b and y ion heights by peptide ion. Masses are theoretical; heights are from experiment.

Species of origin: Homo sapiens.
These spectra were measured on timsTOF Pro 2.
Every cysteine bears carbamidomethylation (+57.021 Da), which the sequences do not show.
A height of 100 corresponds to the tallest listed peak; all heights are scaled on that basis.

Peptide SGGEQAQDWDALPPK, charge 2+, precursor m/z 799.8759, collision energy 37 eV
244.166 69 y(2)
341.218 53 y(3)
459.183 100 b(5)
640.366 35 y(6)
658.279 35 b(7)
826.446 22 y(7)
941.473 58 y(8)
959.385 82 b(9)
1069.531 27 y(9)
1074.412 42 b(10)
1140.568 51 y(10)
1258.533 21 b(12)

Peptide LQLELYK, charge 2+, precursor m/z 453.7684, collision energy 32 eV
310.176 100 y(2)
355.234 96 b(3)
423.260 80 y(3)
484.277 64 b(4)
552.303 81 y(4)
665.387 34 y(5)
793.445 22 y(6)

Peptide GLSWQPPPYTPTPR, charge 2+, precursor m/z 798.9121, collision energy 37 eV
444.224 100 b(4)
470.272 42 y(4)
571.320 26 y(5)
572.283 76 b(5)
669.336 41 b(6)
831.436 54 y(7)
928.489 44 y(8)
1025.542 82 y(9)
1026.504 66 b(9)
1153.600 33 y(10)
1426.711 33 y(12)

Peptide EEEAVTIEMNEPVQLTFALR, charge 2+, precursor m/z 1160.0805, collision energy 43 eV
359.240 100 y(3)
459.172 55 b(4)
506.309 67 y(4)
558.241 71 b(5)
607.356 57 y(5)
848.499 38 y(7)
1032.455 41 b(9)
1044.620 43 y(9)
1173.663 21 y(10)
1275.541 55 b(11)
1287.706 43 y(11)
1418.746 35 y(12)
1547.789 32 y(13)

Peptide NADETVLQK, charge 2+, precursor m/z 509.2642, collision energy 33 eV
388.255 95 y(3)
487.324 93 y(4)
588.372 56 y(5)
717.414 100 y(6)
832.441 73 y(7)